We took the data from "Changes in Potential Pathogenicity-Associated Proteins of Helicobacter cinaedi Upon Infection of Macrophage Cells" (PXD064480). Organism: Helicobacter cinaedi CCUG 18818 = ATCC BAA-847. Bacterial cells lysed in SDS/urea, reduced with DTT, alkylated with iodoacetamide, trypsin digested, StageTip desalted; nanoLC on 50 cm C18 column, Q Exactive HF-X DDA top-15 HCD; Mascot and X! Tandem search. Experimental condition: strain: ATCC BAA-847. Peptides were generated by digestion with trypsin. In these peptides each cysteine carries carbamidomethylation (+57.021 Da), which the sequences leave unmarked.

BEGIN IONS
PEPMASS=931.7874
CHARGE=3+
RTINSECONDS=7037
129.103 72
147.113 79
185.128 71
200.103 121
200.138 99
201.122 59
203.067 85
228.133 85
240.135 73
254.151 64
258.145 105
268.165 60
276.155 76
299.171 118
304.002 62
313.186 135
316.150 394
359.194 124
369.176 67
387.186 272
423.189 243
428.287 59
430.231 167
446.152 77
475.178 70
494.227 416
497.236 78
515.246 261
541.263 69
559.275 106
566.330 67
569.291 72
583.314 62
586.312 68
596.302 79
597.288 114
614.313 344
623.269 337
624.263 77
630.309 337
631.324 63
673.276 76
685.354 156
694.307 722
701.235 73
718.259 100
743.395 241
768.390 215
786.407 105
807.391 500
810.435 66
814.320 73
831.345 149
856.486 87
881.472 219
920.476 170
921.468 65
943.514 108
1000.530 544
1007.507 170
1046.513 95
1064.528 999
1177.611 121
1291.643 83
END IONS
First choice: SDIAQVATISANSDENIGSLIAEAM[Oxidation]EK, 99%
Molecular formula: C115H193N31O47S; Calculated monoisotopic mass: 2792.3386 Da; Bonds covered: 17 of 26; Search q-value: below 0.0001; Taxon: Helicobacter cinaedi; Neutral mass: 2792.340 Da
Fragment assignments:
mz,ion
129.103,y1-H2O+
147.113,y1+
185.128,internal-IA
200.103,internal-AQ
200.138,internal-QV-CO
201.122,internal-IS
203.067,b2+
228.133,internal-QV
258.145,y2-H2O+
276.155,y2+
299.171,internal-AQV
313.186,internal-IAQ
316.150,b3+
359.194,a4+
369.176,b4-H2O+
387.186,b4+
423.189,y3+
430.231,y4-CH4SO+
446.152,internal-NSDE
494.227,y4+
497.236,b5-H2O+
515.246,b5+
559.275,y5-CH4SO+
596.302,b6-H2O+
597.288,b6-NH3+
614.313,b6+
623.269,y5+
630.309,y6-CH4SO+
685.354,b7+
694.307,y6+
743.395,y7-CH4SO+
768.390,b8-H2O+
807.391,y7+
881.472,b9-H2O+
920.476,y8+
943.514,y9-CH4SO+
1000.530,y10-CH4SO+
1007.507,y9+
1046.513,y10-H2O+
1064.528,y10+
1177.611,y11+